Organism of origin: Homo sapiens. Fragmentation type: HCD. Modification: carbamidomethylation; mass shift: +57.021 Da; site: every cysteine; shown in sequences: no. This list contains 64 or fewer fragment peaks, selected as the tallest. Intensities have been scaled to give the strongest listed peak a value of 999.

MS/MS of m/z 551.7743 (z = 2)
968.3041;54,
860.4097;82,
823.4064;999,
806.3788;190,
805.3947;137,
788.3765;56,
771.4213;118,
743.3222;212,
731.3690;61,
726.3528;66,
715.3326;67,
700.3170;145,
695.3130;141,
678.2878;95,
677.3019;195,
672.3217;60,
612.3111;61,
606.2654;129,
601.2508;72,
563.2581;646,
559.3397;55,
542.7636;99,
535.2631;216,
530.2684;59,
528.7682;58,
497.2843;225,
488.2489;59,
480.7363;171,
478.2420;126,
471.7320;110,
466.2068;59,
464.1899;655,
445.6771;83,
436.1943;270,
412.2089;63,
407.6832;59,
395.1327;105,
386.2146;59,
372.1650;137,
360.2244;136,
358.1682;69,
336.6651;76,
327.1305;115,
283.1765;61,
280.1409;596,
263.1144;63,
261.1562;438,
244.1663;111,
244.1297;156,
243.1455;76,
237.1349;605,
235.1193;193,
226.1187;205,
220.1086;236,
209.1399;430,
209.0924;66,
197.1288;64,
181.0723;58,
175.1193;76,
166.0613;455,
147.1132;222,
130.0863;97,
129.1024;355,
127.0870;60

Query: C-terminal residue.
Lysine, symbol K.

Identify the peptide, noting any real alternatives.
[+43.0058]-VHPNDHVNK
P(correct): 99%

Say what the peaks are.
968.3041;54 ?,
860.4097;82 ?,
823.4064;999 y7+,
806.3788;190 y7-NH3+,
805.3947;137 y7-H2O+,
788.3765;56 ?,
771.4213;118 ?,
743.3222;212 b6+,
731.3690;61 ?,
726.3528;66 y6+,
715.3326;67 a6+,
700.3170;145 ?,
695.3130;141 ?,
678.2878;95 ?,
677.3019;195 int PNDHVN,
672.3217;60 ?,
612.3111;61 y5+,
606.2654;129 b5+,
601.2508;72 ?,
563.2581;646 int PNDHV,
559.3397;55 ?,
542.7636;99 precursor-H2O++,
535.2631;216 ?,
530.2684;59 ?,
528.7682;58 ?,
497.2843;225 y4+,
488.2489;59 ?,
480.7363;171 y8++,
478.2420;126 ?,
471.7320;110 y8-H2O++,
466.2068;59 int NDHV,
464.1899;655 int HPND,
445.6771;83 ?,
436.1943;270 ?,
412.2089;63 y7++,
407.6832;59 ?,
395.1327;105 ?,
386.2146;59 ?,
372.1650;137 b6++,
360.2244;136 y3+,
358.1682;69 ?,
336.6651;76 ?,
327.1305;115 int PND,
283.1765;61 ?,
280.1409;596 b2+,
263.1144;63 ?,
261.1562;438 y2+,
244.1663;111 ?,
244.1297;156 y2-NH3+,
243.1455;76 y2-H2O+,
237.1349;605 ?,
235.1193;193 ?,
226.1187;205 ?,
220.1086;236 ?,
209.1399;430 ?,
209.0924;66 ?,
197.1288;64 ?,
181.0723;58 ?,
175.1193;76 ?,
166.0613;455 ?,
147.1132;222 y1+,
130.0863;97 y1-NH3+,
129.1024;355 y1-H2O+,
127.0870;60 ?

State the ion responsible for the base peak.
For m/z 823.4064, the assignment is y7+: the last 7 residues (PNDHVNK), charge 1+.

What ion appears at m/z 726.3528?
You are looking at y6+ at m/z 726.3528, which corresponds to the last 6 residues (NDHVNK), charge 1+.

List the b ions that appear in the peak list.
b2, b5 and b6.